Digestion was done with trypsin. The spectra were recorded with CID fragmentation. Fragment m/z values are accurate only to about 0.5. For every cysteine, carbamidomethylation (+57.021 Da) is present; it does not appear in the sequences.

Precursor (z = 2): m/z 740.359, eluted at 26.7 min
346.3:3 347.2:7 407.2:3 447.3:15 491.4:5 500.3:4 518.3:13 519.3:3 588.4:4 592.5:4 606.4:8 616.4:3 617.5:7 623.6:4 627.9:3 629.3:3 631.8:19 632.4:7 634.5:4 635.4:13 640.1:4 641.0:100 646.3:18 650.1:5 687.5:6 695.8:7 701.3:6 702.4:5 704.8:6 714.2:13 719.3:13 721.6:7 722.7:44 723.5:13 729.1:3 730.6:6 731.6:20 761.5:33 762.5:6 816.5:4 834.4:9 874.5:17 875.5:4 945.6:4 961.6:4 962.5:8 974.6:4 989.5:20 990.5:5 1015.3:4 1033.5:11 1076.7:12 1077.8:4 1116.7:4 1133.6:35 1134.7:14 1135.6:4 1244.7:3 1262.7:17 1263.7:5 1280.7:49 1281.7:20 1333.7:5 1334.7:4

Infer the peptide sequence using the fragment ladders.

At charge 2+, a precursor m/z of 740.359 gives a neutral mass of 1478.703 Da.

The y-ion series, read from the C-terminus, with a start of 19.018 (water plus a proton):
y? 346.3: +327.3 = unidentified residues
y? 447.3: +101.0 = T
y? 518.3: +71.0 = A
y? 646.3: +128.0 = K/Q
y? 761.5: +115.2 = D
y? 874.5: +113.0 = L/I
y? 989.5: +115.0 = D
y? 1076.7: +87.2 = S
y? 1133.6: +56.9 = G
y? 1280.7: +147.1 = F
From the final y ion to the full peptide (MH+): 199.0 = a gap that could be A + K/Q

The b-ion series, read from the N-terminus, with a start of 1.007 (one proton):
b? 347.2: +346.2 = a gap that could be C(+57.02) + W
b? 491.4: +144.2 = a gap that could be G + S
b? 606.4: +115.0 = D
b? 719.3: +112.9 = L/I
b? 834.4: +115.1 = D
b? 962.5: +128.1 = K/Q
b? 1033.5: +71.0 = A
b? 1333.7: +300.2 = a gap that could be H + Y, or N + W
Beyond the last b ion, up to the whole peptide (MH+, less water): 128.0 = K/Q

Across the two ladders, b 1333.7 to the complement of y 346.3: 199.3 = a gap that could be A + K/Q

These singly charged ions give only part of the sequence: [199.0]FGSDLD(K/Q)AT[199.3](K/Q). Read L as L or I.

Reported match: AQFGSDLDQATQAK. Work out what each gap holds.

Gap 199.0 -> AQ (199.096)
Gap 199.3 -> QA (199.096)
The peptide's calculated mass is 1478.700 Da.

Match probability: 0.99
Fragment ions:
346.3: y3+
347.2: b3+
447.3: y4+
491.4: b5+
500.3: y5-H2O+
518.3: y5+
519.3: y5+ iso1
588.4: b6-H2O+
606.4: b6+
629.3: y6-NH3+
641.0: y12++
646.3: y6+
701.3: b7-H2O+
719.3: b7+
731.6: precursor-H2O++
761.5: y7+
762.5: y7+ iso1
816.5: b8-H2O+
834.4: b8+
874.5: y8+
875.5: y8+ iso1
962.5: b9+
989.5: y9+
990.5: y9+ iso1
1033.5: b10+
1076.7: y10+
1077.8: y10+ iso1
1133.6: y11+
1134.7: y11+ iso1
1244.7: b12-H2O+
1262.7: b12+ or y12-H2O+
1280.7: y12+
1281.7: y12+ iso1
1333.7: b13+
1334.7: b13+ iso1